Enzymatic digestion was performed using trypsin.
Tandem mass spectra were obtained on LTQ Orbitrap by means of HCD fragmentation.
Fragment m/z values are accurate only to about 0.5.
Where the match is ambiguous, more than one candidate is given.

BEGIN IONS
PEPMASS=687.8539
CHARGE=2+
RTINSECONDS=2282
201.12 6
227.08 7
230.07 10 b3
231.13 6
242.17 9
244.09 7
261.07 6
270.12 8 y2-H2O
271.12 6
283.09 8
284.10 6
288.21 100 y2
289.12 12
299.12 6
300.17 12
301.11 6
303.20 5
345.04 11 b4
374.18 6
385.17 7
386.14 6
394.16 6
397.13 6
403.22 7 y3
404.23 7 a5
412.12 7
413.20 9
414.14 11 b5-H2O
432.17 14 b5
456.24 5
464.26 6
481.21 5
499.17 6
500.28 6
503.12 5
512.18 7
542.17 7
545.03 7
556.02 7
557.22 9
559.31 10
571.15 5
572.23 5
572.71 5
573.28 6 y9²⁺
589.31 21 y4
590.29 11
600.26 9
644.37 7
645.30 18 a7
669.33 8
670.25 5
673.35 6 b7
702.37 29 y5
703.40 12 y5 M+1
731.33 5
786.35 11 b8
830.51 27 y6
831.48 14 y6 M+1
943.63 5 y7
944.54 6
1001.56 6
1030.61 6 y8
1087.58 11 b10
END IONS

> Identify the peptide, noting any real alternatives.
GGDDSLKLWDIR
Reliability: 0.99
Other possibilities: none

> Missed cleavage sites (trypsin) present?
1 (after K7).

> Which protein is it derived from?
WD repeat-containing protein 70 (WDR70, Q9NW82), residues 397 to 408.

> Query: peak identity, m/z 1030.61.
The ion at m/z 1030.61 is y8, corresponding to the last 8 residues (SLKLWDIR), charge 1+.

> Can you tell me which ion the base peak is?
The ion observed at m/z 288.21 is y2. It represents the last 2 residues (IR), charge 1+.